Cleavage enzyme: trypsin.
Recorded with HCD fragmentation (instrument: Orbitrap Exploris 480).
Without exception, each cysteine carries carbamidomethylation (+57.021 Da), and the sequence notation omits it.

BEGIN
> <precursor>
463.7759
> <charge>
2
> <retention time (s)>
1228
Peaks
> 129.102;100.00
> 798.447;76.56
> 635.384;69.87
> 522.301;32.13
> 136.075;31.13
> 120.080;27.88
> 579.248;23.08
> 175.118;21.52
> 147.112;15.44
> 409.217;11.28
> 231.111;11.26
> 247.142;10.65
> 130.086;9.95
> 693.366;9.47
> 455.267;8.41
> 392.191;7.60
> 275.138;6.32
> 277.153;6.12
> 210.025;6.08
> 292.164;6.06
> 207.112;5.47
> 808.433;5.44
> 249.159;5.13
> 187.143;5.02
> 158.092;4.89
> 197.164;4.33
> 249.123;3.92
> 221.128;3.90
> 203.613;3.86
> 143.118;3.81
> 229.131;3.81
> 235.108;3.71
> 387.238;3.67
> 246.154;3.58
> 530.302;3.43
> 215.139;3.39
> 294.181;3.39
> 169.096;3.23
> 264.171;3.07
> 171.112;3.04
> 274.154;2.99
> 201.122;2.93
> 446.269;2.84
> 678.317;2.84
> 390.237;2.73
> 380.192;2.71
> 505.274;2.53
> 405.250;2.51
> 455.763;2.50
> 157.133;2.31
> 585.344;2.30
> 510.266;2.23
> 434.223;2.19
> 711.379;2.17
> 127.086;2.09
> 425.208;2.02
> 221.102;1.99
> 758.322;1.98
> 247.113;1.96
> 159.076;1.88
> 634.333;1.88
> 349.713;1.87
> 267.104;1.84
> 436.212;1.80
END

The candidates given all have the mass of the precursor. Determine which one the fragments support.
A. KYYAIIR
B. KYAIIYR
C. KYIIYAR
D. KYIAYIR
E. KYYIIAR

It is C, KYIIYAR. Matches (b and y ions) = 4 for A, 4 for B, 8 for C, 6 for D and 5 for E.

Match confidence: very high
Ion assignments: y1 = 175.118, y2 = 246.154, y3 = 409.217, y4 = 522.301, y5 = 635.384, y6 = 798.447, b2 = 292.164, b3 = 405.250, y1-NH3 = 158.092, y2-NH3 = 229.131, y3-NH3 = 392.191, y4-NH3 = 505.274, b2-H2O = 274.154, b2-NH3 = 275.138, b3-H2O = 387.238, a2 = 264.171, internal YA-CO = 207.112, internal YA = 235.108, internal YI-CO = 249.159, internal YI = 277.153, internal YII = 390.237, Y immonium = 136.075